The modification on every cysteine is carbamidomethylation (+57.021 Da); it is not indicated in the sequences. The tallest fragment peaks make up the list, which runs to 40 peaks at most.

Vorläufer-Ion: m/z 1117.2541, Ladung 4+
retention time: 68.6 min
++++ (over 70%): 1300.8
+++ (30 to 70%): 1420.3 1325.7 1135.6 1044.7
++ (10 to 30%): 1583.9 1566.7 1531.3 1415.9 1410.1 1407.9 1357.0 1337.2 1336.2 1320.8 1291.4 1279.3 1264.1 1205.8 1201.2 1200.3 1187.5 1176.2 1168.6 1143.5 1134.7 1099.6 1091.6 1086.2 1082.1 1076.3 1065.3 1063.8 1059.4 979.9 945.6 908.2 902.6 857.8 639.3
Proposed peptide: KGELSDDYPSLQAM(ox)GWDGTEVGSFHVQSGAWVCSQFPGYR picked at isotope +1
Estimated confidence: tentative, 50%
Precursor neutral mass: 4464.987 Da (M+1 peak)
Marked peaks: 639.3 -> y5, 1336.2 -> y24 2+, 1531.3 -> y27 2+, 1566.7 -> y28 2+, 1044.7 -> y28 3+, 908.2 -> b8, 1205.8 -> b11, 1583.9 -> b30 2+, 1325.7 -> b36 3+, 1420.3 -> y25-H2O 2+, 1187.5 -> b11-H2O

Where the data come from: The biological source of the sample is Rattus norvegicus. Sample conditions: strain: Brown Norway; material: retina. Protease for the digest: trypsin. The mass spectrometer used for acquisition was LTQ Orbitrap Velos. Fragment masses are of low resolution, good to about 0.5 m/z.